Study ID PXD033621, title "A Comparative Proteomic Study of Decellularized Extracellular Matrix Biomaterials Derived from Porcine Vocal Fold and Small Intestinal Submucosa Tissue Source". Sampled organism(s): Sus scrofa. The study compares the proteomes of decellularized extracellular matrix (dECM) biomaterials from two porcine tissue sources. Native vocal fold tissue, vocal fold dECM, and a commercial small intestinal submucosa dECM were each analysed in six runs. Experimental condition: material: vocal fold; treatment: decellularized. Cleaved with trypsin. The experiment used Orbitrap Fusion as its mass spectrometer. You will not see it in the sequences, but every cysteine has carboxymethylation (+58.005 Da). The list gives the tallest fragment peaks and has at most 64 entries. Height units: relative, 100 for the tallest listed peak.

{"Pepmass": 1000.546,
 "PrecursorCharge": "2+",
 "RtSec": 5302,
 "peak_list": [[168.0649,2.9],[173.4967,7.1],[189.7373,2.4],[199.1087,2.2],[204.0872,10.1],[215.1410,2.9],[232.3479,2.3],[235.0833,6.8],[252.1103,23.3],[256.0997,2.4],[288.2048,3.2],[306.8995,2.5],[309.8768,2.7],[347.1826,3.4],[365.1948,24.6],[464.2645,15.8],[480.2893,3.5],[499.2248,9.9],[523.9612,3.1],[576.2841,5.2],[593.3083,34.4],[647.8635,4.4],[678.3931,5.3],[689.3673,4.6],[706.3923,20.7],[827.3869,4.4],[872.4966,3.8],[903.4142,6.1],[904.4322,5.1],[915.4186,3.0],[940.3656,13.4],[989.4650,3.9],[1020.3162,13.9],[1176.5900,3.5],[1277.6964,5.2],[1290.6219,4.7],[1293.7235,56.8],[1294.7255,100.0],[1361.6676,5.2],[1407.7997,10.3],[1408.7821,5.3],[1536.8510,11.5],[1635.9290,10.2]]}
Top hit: NHLVEIPPN[Deamidated]LPSSLAELR (medium, 80%)
Observed mass: 1999.077 Da
Interpreted peaks: 235.08 = b2-NH3 | 252.11 = b2 | 288.20 = y2 | 347.18 = b3-H2O | 365.19 = b3 | 464.26 = b4 | 576.28 = b5-NH3 | 593.31 = b5 | 647.86 = y12++ | 678.39 = a6 | 689.37 = b6-NH3 | 706.39 = b6 | 872.50 = y8 | 1277.70 = y12-NH3 | 1294.73 = y12 | 1407.80 = y13 | 1536.85 = y14 | 1635.93 = y15